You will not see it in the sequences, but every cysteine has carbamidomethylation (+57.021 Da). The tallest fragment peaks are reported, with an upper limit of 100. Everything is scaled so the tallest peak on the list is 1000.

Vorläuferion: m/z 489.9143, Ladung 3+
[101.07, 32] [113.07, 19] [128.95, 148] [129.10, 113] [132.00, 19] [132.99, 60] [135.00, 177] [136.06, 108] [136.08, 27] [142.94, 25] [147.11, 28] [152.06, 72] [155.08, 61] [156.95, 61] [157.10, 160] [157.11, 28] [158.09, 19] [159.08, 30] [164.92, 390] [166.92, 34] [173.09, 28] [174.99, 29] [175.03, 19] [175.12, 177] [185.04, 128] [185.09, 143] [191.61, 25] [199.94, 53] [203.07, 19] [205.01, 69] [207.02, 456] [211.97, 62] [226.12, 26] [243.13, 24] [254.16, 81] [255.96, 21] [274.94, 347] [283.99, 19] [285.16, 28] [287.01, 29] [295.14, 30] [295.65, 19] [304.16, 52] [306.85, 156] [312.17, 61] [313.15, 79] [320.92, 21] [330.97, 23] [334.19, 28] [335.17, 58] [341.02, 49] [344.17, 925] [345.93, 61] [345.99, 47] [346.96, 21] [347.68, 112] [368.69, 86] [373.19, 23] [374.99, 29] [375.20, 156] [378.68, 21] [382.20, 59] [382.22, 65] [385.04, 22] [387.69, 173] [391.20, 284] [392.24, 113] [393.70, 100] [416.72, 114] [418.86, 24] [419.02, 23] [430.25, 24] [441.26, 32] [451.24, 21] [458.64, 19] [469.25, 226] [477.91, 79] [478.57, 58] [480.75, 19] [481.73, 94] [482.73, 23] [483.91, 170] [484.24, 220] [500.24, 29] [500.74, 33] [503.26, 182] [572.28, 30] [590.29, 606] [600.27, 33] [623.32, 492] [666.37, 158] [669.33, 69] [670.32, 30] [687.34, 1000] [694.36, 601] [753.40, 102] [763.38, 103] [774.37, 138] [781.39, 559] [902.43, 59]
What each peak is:
y1+ +R 175.12
y2+ +E 304.16
y3+ +A 375.20
y4+ +Q 503.26
y5+ +S 590.29
y5++ 295.65
y6+ +P 687.34
y6++ 344.17
y7+ +S 774.37
y7++ 387.69
y9+ +GA 902.43
y10++ +P 500.24
b2+ +RP 254.16
b3+ +Q 382.22
b3++ 191.61
b4+ +S 469.25
b6+ +PG 623.32
b6++ 312.17
b7+ +A 694.36
b7++ 347.68
b8+ +S 781.39
b8++ 391.20
y1-H2O+ 157.11
y1-NH3+ 158.09
y4-H2O++ 243.13
y5-H2O+ 572.28
y6-H2O+ 669.33
y6-NH3+ 670.32
y6-H2O++ 335.17
y7-H2O++ 378.68
b4-H2O+ 451.24
b8-H2O+ 763.38
b8-H2O++ 382.20
a4+ 441.26
a7+ 666.37
a8+ 753.40
parent-H2O+++ 483.91
internal PG 155.08
internal SP-CO 157.10
internal AS 159.08
internal SP 185.09
internal PQ 226.12
internal PQS-H2O 295.14
internal PQS 313.15
imm Q 101.07
parent-H2O+++ isotope 484.24
y10++ isotope 500.74
Interpretation: RPQSPGASPSQAER 0.99
Mods: none | Monoisotopic mass: 1466.7226 Da | Precursor mass error: -1.0 ppm | Bonds covered: 12 of 13 | From protein: Msx2-interacting protein (SPEN, Q96T58) | Location: 733-746 | Organism: Homo sapiens | Neutral mass: 1466.721 Da

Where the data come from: The sample was obtained from Homo sapiens. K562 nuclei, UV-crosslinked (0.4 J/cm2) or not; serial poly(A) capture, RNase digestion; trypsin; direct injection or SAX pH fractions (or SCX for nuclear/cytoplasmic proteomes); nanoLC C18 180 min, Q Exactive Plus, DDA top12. Sample details: strain: K562; material: nuclei; treatment: UV crosslinking; dose: 0.4 J/cm2 UVC; extract: serial poly(A) RNA interactome capture; method: nanoLC-MS/MS Q Exactive Plus, data-dependent; fraction: strong anion exchange pH 11. The proteins were cleaved with trypsin. The fragments were produced by HCD.